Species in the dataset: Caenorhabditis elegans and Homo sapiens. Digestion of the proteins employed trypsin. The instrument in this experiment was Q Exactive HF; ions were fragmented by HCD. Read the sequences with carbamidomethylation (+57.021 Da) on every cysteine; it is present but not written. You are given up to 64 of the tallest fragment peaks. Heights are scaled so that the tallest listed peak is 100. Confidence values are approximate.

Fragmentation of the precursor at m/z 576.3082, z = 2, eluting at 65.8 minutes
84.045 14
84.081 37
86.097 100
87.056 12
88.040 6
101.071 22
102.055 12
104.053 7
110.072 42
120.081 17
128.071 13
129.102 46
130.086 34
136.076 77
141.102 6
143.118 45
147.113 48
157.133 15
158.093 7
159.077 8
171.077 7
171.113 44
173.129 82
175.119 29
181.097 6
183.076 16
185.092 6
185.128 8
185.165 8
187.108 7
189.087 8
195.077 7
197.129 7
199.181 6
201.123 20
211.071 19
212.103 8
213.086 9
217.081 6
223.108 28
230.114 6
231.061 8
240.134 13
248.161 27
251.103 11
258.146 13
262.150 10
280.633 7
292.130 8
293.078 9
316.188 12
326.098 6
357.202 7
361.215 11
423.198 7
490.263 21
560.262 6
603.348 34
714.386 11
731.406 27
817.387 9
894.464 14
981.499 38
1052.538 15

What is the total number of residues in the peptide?
The peptide is 10 residues long.

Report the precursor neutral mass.
It is 1150.602 Da, since (m/z − 1.00728) × 2 gives that value.

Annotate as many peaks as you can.
175.119 -> y1 +R; 262.150 -> y2 +S; 361.215 -> y3 +V; 490.263 -> y4 +E; 603.348 -> y5 +I; 731.406 -> y6 +Q; 894.464 -> y7 +Y; 981.499 -> y8 +S; 1052.538 -> y9 +A; 171.113 -> b2 +VA; 258.146 -> b3 +S; 158.093 -> y1-NH3; 714.386 -> y6-NH3; 357.202 -> y6-H2O(2+); 240.134 -> b3-H2O; 143.118 -> a2; 159.077 -> int AS; 187.108 -> int VS; 223.108 -> int SY-CO; 251.103 -> int SY; 292.130 -> int YQ; 84.045 -> imm E-H2O; 86.097 -> imm L/I; 101.071 -> imm Q; 102.055 -> imm E; 136.076 -> imm Y

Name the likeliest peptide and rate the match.
  VASYQIEVSR 99%

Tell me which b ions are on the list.
b2 and b3.